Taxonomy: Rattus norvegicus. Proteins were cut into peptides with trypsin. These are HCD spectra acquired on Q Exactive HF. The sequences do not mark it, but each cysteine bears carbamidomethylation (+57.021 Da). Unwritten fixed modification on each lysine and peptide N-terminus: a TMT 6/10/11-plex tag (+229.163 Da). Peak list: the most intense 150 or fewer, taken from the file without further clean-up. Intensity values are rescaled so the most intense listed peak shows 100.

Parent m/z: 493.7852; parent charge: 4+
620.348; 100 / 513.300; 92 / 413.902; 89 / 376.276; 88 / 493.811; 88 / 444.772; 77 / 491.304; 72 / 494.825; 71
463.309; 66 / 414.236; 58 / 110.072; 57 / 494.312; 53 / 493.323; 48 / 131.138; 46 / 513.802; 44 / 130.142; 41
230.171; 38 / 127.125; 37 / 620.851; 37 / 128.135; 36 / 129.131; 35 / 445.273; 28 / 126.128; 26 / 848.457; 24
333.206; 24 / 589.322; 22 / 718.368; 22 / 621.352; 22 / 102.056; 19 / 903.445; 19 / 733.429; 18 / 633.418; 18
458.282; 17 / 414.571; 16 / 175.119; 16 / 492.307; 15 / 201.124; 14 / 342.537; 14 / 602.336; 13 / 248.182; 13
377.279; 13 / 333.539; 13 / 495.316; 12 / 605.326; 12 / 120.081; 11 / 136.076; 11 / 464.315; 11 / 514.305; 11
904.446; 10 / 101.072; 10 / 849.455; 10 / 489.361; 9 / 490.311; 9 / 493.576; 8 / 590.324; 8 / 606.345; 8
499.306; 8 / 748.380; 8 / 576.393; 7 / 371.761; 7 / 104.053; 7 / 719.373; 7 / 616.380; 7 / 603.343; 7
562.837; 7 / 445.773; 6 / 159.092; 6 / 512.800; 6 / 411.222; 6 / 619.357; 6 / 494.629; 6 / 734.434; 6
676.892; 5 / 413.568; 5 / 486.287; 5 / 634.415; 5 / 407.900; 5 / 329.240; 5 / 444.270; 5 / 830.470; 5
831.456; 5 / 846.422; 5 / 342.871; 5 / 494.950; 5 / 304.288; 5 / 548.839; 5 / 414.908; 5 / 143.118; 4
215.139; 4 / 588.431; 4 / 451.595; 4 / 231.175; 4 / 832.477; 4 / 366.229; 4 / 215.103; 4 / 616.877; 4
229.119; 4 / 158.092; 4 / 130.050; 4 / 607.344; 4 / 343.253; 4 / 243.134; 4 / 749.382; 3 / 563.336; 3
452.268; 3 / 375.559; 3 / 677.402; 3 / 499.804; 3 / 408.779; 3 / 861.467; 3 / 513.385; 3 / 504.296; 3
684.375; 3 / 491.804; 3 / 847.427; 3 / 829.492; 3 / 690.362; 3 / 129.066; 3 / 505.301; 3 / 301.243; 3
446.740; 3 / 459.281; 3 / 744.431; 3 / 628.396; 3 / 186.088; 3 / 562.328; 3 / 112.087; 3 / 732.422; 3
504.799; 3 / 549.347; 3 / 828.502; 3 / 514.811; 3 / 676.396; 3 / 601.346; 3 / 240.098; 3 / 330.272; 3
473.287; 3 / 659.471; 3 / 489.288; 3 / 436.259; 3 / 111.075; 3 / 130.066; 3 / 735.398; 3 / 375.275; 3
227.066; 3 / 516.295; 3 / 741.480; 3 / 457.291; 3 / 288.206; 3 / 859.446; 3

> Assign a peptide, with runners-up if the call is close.
WKDHVDLEDK
ID confidence: confident, 99%
Could also be: none

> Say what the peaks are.
376.276: y1; 491.304: y2; 620.348: y3; 733.429: y4; 848.457: y5; 444.772: b3 2+; 513.300: b4 2+; 342.537: b4 3+; 562.837: b5 2+; 375.559: b5 3+; 413.902: b6 3+; 676.892: b7 2+; 451.595: b7 3+; 473.287: y2-H2O; 602.336: y3-H2O; 436.259: b3-NH3 2+; 504.296: b4-H2O 2+; 201.124: internal-DL-CO; 215.103: internal-VD; 215.139: internal-LE-CO; 229.119: internal-DL; 243.134: internal-LE; 102.056: imm E; 110.072: imm H; 159.092: imm W; 230.171: intact tag; 126.128: reporter ion; 127.125: reporter ion; 128.135: reporter ion; 129.131: reporter ion; 130.142: reporter ion; 131.138: reporter ion; 111.075: imm H M+1; 231.175: intact tag M+1; 342.871: b4 3+ M+1; 377.279: y1 M+1; 414.236: b6 3+ M+1; 414.571: b6 3+ M+2; 414.908: b6 3+ M+3; 445.273: b3 2+ M+1; 445.773: b3 2+ M+2; 492.307: y2 M+1; 504.799: b4-H2O 2+ M+1; 505.301: b4-H2O 2+ M+2; 513.802: b4 2+ M+1; 514.305: b4 2+ M+2; 514.811: b4 2+ M+3; 563.336: b5 2+ M+1; 603.343: y3-H2O M+1; 621.352: y3 M+1; 734.434: y4 M+1; 849.455: y5 M+1
Likely co-fragmented peptide: VEMEQGLSK (3+, m/z 493.62): 458.282: b2; 463.309: y2; 576.393: y3; 589.322: b3; 633.418: y4; 718.368: b4; 846.422: b5; 903.445: b6